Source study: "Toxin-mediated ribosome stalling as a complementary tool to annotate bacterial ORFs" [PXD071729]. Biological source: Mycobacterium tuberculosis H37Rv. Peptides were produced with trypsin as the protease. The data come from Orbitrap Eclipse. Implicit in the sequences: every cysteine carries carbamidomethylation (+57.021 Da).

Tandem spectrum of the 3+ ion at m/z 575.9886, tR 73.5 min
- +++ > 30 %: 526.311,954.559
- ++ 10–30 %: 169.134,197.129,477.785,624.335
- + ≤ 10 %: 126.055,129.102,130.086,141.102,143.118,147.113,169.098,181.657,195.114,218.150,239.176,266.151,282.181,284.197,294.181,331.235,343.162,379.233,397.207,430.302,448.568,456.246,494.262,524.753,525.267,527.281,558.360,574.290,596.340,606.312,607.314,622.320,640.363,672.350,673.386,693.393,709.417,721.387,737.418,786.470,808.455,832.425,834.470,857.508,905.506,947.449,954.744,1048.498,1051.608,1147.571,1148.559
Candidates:
- GLLVPVVTDAQDKNTR (0.90)
Mods: none | Calculated monoisotopic mass: 1724.9421 Da | Precursor error: +1.1 ppm | Share of listed intensity explained: 6% | Backbone bonds with an ion: 6 of 15 | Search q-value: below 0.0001 | Protein match: Dihydrolipoyllysine-residue acyltransferase component of branched-chain alpha-ketoacid dehydrogenase complex (bkdC, O06159) | Location: 266-281 | Protein's organism: Mycobacterium tuberculosis
Peaks accounted for:
832.425,y7
947.449,y8
1048.498,y9
524.753,y9^2
1147.571,y10
574.290,y10^2
672.350,y12^2
284.197,b3
143.118,a2
Further peaks fit a co-eluting peptide: VPPALDQVIAK (2+, m/z 575.85): y1 147.113, b2 197.129, y2 218.150, b3 294.181, y3 331.235, y4 430.302, y5 558.360, y6 673.386, b7 721.387, y7 786.470, y8 857.508, y9 954.559, y10 1051.608